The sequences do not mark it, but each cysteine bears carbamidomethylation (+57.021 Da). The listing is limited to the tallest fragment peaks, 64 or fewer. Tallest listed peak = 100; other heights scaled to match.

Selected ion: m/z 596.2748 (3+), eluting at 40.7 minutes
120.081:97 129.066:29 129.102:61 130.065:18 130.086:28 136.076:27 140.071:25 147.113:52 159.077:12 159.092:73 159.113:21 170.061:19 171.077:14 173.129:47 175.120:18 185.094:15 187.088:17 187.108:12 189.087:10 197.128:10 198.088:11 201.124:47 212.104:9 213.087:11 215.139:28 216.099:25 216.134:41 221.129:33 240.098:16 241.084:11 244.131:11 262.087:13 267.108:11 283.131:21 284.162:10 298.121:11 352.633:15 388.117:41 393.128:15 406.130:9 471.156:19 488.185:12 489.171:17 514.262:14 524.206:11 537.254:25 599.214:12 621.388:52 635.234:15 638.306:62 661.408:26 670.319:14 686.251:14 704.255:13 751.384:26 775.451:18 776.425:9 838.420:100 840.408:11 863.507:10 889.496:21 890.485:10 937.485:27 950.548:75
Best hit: EEM[Oxidation]TQSQVSITCMVK, probability 99%
Molecular formula: C71H123N19O28S3
Mass error: +4.4 ppm
Explained intensity: 31%
Order not shown by the fragments: E1-M3, T4-Q5, S6-Q7, C12-V14
Explained peaks: y1-H2O 129.10, y1-NH3 130.09, y1 147.11, b2-H2O 241.08, b3-H2O 388.12, internal TCM 393.13, b3 406.13, b4-H2O 489.17, y4 537.25, b5 635.23, y5 638.31, b6-H2O 704.26, y6 751.38, y7 838.42, y8 937.49

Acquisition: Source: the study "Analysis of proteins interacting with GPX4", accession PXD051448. The material is from Homo sapiens. Sample details: strain: HEK293T; material: cell lysate; genotype: overexpression of Flag-GPX4; extract: anti-Flag immunoprecipitation. Protein cleavage by trypsin. Measured on LTQ Orbitrap (HCD).